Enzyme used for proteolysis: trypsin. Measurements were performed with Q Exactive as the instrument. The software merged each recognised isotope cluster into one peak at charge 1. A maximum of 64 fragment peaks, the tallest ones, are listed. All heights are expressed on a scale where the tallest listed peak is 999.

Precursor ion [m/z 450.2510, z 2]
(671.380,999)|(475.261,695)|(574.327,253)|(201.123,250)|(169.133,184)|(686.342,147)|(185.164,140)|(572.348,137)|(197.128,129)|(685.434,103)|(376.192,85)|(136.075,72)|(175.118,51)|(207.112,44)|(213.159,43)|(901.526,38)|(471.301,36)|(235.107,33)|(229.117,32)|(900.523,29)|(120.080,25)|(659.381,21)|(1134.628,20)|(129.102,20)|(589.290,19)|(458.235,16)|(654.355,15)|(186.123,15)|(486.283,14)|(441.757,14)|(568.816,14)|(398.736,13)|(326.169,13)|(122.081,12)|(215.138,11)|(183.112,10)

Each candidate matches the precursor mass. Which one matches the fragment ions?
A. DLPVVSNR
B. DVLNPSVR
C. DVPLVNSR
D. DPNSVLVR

A
The number of matched b and y ions is 7 for A, 1 for B, 3 for C and 1 for D.

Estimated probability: 99%
Fragment matches: 671.380 (y6), 475.261 (y4), 574.327 (y5), 201.123 (a2), 169.133 (internal PV-CO), 197.128 (internal PV), 376.192 (y3), 175.118 (y1), 229.117 (b2), 458.235 (y4-NH3), 654.355 (y6-NH3), 326.169 (b3)